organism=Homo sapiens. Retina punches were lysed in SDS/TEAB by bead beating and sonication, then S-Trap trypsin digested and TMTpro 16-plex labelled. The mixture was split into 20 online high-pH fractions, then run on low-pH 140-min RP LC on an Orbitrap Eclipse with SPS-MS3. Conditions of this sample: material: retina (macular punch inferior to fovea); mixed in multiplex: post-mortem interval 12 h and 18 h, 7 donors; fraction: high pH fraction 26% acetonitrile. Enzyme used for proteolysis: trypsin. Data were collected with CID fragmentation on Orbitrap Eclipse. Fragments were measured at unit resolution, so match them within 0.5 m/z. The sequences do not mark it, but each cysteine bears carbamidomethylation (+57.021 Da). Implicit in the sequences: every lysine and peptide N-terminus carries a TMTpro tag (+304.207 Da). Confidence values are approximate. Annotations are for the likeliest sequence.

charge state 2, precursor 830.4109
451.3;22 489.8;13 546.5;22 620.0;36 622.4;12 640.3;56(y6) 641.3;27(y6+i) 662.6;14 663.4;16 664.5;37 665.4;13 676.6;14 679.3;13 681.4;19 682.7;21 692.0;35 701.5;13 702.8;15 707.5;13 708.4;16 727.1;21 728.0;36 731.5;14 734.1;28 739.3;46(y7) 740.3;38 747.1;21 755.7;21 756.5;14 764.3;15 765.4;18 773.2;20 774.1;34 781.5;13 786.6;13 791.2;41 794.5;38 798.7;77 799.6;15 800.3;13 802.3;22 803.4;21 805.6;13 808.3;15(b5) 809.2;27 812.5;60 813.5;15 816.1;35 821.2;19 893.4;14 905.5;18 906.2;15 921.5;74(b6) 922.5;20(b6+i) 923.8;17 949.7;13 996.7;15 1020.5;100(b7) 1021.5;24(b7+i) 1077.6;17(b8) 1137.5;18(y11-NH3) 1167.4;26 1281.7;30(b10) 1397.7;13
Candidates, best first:
- SNNMGIVGGFTQM (99%)
Modified residues: only the fixed ones
Elemental formula: C64[13C]7H115N17[15N]2O22S2
Monoisotopic mass: 1658.8081 Da
Error: -0.5 ppm
Cleavages seen: 5 of 12
Protein: Mitochondrial adenyl nucleotide antiporter SLC25A25 (SLC25A25, Q6KCM7)
Organism: Homo sapiens
Specificity: one end was not made by the enzyme
Order taken from the database: S1-G5, G9-F10, T11-M13